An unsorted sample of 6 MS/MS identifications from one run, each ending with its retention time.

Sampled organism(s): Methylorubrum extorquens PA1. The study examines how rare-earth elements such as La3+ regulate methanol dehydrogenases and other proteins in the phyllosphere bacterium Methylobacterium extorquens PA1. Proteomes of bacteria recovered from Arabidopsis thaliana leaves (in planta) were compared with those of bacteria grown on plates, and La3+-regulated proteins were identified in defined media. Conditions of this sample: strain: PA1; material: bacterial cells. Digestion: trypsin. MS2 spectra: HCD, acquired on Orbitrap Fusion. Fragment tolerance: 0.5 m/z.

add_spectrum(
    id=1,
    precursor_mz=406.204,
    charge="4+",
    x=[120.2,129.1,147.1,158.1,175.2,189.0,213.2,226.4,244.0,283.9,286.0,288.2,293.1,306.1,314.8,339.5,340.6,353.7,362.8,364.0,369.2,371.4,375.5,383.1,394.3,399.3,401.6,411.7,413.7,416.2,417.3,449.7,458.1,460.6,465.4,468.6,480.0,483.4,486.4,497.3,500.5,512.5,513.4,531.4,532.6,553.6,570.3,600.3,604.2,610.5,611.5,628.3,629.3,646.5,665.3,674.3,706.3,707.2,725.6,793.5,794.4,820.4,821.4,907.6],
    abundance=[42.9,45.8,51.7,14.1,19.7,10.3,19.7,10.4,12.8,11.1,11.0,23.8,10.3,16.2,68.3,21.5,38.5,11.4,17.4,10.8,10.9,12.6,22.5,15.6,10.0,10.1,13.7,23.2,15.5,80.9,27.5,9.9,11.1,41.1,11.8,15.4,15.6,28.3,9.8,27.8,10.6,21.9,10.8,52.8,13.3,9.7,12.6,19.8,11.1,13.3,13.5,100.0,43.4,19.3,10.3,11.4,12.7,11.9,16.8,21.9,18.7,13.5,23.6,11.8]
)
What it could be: {"SSTDREGFNPDKLR": "99%"}
Fragment assignments: imm(F) (120.2); a2 (147.1); y1 or b2 (175.2); y2 (288.2); y5^2+ (314.8); y3-NH3 (399.3); y3 (416.2); y3 M+1 (417.3); b13^3+ or y12^3+ (483.4); y4 (531.4); y4 M+1 (532.6); y5 (628.3); y5 M+1 (629.3); y11^2+ (674.3)
RT: 25.5 min

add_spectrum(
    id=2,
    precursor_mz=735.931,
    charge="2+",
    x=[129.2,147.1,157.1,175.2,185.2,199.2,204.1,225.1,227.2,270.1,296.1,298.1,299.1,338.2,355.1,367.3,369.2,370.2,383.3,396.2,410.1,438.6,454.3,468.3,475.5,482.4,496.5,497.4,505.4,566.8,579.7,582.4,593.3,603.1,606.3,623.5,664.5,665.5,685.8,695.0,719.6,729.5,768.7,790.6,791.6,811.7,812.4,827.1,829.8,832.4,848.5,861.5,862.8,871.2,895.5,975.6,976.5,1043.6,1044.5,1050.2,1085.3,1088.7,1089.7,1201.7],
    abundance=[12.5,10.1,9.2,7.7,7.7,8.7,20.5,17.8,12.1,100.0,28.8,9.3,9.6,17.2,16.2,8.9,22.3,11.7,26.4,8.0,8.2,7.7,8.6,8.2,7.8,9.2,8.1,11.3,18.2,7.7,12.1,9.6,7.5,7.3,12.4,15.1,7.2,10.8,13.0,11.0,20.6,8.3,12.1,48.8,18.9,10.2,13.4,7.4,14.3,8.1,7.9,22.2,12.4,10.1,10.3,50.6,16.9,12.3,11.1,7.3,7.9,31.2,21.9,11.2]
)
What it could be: {"GVLLLNAALTTEAGK": "99%"}
Fragment assignments: a2 or y1-H2O (129.2); y1 (147.1); b2 (157.1); y2 (204.1); b3 (270.1); b4 (383.3); y8^2+ (396.2); b5 (496.5); y5 (505.4); a6 (582.4); b6-NH3 (593.3); y6 (606.3); b7-NH3 (664.5); y7 (719.6); y8 (790.6); y8 M+1 (791.6); b9-NH3 (848.5); y9 (861.5); y10 (975.6); y10 M+1 (976.5); y11 (1088.7); y11 M+1 (1089.7); y12 (1201.7)
RT: 73.4 min

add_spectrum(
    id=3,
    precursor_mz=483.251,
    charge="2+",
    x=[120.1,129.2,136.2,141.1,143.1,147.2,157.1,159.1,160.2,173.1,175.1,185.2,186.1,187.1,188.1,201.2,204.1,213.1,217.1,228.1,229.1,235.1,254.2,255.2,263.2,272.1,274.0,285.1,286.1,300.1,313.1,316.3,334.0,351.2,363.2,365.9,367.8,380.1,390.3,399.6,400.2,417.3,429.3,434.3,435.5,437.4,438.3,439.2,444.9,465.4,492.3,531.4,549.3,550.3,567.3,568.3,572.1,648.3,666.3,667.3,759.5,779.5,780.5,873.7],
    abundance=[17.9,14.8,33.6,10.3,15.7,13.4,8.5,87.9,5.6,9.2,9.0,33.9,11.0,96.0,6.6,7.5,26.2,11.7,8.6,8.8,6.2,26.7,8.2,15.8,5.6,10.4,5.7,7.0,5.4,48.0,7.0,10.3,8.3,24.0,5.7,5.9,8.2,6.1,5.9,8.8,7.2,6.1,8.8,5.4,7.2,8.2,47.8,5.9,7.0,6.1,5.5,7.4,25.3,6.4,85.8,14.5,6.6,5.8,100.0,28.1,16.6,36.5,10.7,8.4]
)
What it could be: {"DALVESFGK": "99%"}
Fragment assignments: imm(F) (120.1); y1-H2O (129.2); y1 (147.2); a2 (159.1); b2 (187.1); y2 (204.1); a3 (272.1); b3 (300.1); y6^2+ (334.0); y3 (351.2); y7^2+ (390.3); y4 (438.3); y4 M+1 (439.2); y5 (567.3); y5 M+1 (568.3); y6-H2O (648.3); y6 (666.3); y6 M+1 (667.3); y7 (779.5); y7 M+1 (780.5)
RT: 49.6 min

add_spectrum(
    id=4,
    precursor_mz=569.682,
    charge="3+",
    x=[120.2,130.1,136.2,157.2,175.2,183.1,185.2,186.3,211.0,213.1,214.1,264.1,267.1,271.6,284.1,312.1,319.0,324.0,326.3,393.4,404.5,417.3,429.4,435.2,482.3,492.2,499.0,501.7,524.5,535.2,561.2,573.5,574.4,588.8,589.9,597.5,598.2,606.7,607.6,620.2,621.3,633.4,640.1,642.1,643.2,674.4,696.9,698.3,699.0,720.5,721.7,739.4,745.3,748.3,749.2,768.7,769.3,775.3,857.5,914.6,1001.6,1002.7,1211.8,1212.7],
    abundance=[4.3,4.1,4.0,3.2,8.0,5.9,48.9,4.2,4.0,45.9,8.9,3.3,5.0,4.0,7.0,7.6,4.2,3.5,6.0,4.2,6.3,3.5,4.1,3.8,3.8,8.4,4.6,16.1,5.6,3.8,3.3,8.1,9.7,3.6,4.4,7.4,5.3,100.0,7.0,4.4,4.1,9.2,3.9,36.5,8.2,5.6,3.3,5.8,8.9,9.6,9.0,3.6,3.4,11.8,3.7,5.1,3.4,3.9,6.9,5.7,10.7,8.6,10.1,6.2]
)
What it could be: {"VLVLAPLSGHFATLLR": "99%"}
Fragment assignments: imm(F) (120.2); y1-H2O (157.2); y1 (175.2); a2 (185.2); b2 (213.1); b3 (312.1); y7^2+ (429.4); y9^2+ (501.7); y5 (573.5); y11^2+ (606.7); y12^2+ (642.1); y6 (720.5); y14^2+ (748.3); y7 (857.5); y8 (914.6); y9 (1001.6); y9 M+1 (1002.7); y11 (1211.8); y11 M+1 (1212.7)
RT: 83.8 min

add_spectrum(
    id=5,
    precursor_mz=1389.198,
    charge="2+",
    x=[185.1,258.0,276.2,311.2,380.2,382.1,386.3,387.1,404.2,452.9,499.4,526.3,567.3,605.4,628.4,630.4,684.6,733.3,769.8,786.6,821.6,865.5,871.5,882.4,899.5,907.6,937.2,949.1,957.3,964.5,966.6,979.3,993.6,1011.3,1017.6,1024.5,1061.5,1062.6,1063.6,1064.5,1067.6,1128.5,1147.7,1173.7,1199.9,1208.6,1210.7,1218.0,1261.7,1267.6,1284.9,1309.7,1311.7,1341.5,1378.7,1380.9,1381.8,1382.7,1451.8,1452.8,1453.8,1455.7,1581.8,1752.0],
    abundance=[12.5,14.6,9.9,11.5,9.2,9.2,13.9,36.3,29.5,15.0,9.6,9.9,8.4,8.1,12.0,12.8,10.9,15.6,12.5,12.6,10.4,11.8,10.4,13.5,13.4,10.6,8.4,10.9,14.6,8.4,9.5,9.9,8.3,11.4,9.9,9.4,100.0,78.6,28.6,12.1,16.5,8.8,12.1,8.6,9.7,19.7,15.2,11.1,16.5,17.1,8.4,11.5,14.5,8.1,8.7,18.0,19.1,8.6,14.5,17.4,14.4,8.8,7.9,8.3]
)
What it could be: {"LALNTDGTLEGLQAATFPGSSETVQEK": "99%"}
Fragment assignments: b2 (185.1); y2 (276.2); y3-H2O (386.3); y3-NH3 (387.1); y3 (404.2); b6 (628.4); y6 (733.3); b8 (786.6); a9 (871.5); b9-NH3 (882.4); b9 (899.5); y8 (907.6); y9 (964.5); b10-NH3 (1011.3); y10 (1061.5); y10 M+1 (1062.6); b11-H2O (1067.6); y11 (1208.6); y12 (1309.7); y14 (1451.8)
RT: 83.2 min

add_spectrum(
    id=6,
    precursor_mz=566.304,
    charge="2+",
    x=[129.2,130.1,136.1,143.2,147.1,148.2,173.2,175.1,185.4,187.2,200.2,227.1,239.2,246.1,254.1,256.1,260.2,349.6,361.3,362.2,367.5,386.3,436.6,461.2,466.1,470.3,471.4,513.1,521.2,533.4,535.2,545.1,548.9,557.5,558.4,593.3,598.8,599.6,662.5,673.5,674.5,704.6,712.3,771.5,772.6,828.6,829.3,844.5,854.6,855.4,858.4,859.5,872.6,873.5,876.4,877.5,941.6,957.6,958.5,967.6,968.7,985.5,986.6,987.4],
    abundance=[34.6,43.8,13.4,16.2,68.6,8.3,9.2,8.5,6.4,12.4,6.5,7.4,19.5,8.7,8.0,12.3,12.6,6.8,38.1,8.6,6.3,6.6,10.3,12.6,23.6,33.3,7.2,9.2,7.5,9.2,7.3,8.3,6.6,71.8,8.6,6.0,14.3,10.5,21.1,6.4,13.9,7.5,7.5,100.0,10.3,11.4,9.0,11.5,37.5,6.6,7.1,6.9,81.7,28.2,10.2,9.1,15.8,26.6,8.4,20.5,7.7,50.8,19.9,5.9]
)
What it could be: {"VRVDEGDTIK": "99%"}
Fragment assignments: y1-H2O (129.2); y1-NH3 (130.1); y1 (147.1); b2-NH3 (239.2); b2 (256.1); y2 (260.2); y3 (361.3); y3 M+1 (362.2); b7^2+ (386.3); b4 (470.3); b4 M+1 (471.4); y5 (533.4); precursor-H2O^2+ (557.5); y6 (662.5); b7 (771.5); b7 M+1 (772.6); a8 (844.5); y8-H2O (858.4); b8 (872.6); b8 M+1 (873.5); y8 (876.4); b9-H2O (967.6); b9-H2O M+1 (968.7); b9 (985.5); b9 M+1 (986.6)
RT: 19.0 min